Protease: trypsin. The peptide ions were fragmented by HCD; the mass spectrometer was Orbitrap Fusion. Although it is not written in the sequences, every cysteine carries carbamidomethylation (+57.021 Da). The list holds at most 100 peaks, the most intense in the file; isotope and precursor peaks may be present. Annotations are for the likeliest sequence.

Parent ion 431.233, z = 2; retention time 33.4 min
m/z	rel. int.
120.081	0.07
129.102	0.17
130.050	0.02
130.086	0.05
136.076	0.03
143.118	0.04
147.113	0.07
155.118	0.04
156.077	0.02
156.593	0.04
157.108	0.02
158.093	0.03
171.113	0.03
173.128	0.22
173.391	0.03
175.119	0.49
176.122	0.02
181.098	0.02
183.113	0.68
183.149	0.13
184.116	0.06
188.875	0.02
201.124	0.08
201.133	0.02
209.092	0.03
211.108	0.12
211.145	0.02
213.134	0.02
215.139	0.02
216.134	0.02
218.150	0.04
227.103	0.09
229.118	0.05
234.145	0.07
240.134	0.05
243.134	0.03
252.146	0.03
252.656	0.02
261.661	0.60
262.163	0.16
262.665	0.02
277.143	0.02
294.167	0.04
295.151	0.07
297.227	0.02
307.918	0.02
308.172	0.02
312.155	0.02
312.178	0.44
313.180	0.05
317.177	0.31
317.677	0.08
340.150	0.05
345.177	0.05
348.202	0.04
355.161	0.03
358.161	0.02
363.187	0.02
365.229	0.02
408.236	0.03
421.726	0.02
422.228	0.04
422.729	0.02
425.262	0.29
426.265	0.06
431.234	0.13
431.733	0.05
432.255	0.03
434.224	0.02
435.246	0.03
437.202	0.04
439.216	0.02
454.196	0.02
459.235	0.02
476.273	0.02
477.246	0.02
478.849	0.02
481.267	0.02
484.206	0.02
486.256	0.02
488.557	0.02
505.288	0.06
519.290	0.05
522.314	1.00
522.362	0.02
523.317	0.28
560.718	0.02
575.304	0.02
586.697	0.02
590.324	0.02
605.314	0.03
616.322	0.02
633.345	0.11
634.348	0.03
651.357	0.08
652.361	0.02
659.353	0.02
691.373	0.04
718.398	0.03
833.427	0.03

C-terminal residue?
Arginine [R].

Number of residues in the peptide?
Residue count: 7.

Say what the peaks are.
ion	m/z
y1 +R	175.119
y2 +H	312.178
y3 +L	425.262
y4 +P	522.314
y4(2+)	261.661
y5 +E	651.357
b2 +(pyro)-QV	211.108
b3 +E	340.150
b4 +P	437.202
y1-H2O	157.108
y1-NH3	158.093
y2-H2O	294.167
y2-NH3	295.151
y3-NH3	408.236
y4-NH3	505.288
y5-H2O	633.345
y5-H2O(2+)	317.177
a2	183.113
a3	312.155
parent-H2O(2+)	422.228
parent(2+)	431.234
int. PL-CO	183.149
int. VE-CO	201.124
int. EP-H2O	209.092
int. PL	211.145
int. EP	227.103
int. VE	229.118
int. PLH	348.202
int. EPLH	477.246
y1 iso1	176.122
a2 iso1	184.116
y4(2+) iso1	262.163
y4(2+) iso2	262.665
y2 iso1	313.180
y5-H2O(2+) iso1	317.677
parent-H2O(2+) iso1	422.729
y3 iso1	426.265
parent(2+) iso1	431.733
y4 iso1	523.317
y5-H2O iso1	634.348
y5 iso1	652.361

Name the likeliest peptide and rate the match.
(pyro)-QVEPLHR (confidence 99%)

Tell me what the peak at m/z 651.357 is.
The ion observed at m/z 651.357 is y5. It represents the last 5 residues (EPLHR), charge 1+.

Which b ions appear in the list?
b2, b3 and b4.

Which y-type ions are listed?
y1, y2, y3, y4 and y5.

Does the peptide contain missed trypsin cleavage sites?
No site was missed.